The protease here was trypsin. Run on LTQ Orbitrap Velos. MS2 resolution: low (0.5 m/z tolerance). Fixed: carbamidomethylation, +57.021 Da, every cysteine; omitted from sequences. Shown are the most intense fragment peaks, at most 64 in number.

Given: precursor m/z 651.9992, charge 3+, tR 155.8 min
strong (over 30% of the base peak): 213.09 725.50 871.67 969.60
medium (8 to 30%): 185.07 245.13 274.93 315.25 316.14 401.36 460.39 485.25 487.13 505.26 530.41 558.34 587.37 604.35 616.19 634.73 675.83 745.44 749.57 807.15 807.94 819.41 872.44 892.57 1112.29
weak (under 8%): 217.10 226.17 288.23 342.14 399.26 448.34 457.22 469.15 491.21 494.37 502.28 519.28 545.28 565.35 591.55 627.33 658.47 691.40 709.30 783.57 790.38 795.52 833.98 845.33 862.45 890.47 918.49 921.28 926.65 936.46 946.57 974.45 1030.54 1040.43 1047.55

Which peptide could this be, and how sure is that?
LVEDFGYTHFSAGELLR - very strong, 99%

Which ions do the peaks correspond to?
213.09 -> b2; 288.23 -> y2; 342.14 -> b3; 401.36 -> y3; 457.22 -> b4; 530.41 -> y4; 587.37 -> y5; 604.35 -> b5; 658.47 -> y6; 745.44 -> y7; 749.57 -> y13++; 807.15 -> y14++; 833.98 -> b15++; 862.45 -> y15-H2O++; 871.67 -> y15++; 890.47 -> b16++; 892.57 -> y8

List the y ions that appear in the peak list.
y2, y3, y4, y5, y6, y7, y8, y13, y14 and y15.